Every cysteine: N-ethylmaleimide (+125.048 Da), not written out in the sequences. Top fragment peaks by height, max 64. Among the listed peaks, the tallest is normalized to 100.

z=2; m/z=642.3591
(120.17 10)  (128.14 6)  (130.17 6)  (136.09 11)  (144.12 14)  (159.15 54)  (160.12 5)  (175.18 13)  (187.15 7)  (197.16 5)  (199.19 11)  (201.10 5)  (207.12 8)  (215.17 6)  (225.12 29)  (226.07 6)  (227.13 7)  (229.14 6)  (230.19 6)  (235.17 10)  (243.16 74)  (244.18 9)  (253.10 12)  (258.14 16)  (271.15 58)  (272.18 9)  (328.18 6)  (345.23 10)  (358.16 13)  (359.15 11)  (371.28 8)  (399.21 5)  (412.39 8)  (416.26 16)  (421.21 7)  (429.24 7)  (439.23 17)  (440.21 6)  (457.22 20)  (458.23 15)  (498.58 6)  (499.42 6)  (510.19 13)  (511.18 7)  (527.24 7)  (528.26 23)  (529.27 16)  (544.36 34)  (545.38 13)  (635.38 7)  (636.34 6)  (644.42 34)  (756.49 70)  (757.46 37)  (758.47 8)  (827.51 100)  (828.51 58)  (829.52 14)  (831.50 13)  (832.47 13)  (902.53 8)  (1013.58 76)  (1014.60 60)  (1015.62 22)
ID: (ac)-EVWALVQAGIR
Match probability: 0.65
Runners-up: something else (prob. 0.35)
Precursor neutral mass: 1282.704 Da
Peak labels: 144.12 = a1, 159.15 = immonium W, 175.18 = y1, 243.16 = a2, 253.10 = b2-H2O, 271.15 = b2, 328.18 = y3-NH3, 345.23 = y3, 399.21 = y4-NH3, 416.26 = y4, 429.24 = a3, 439.23 = b3-H2O, 457.22 = b3, 510.19 = b4-H2O, 527.24 = y5-NH3, 528.26 = b4, 544.36 = y5, 545.38 = y5 13C, 756.49 = y7, 757.46 = y7 13C, 827.51 = y8, 828.51 = y8 13C, 1013.58 = y9, 1014.60 = y9 13C

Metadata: The study's record names Homo sapiens and Mus musculus. Conditions of this sample: extract: in-gel tryptic digest. For digestion, trypsin was used. Instrument: Orbitrap Fusion Lumos, HCD. Low-resolution MS/MS; allow 0.5 m/z on fragment masses.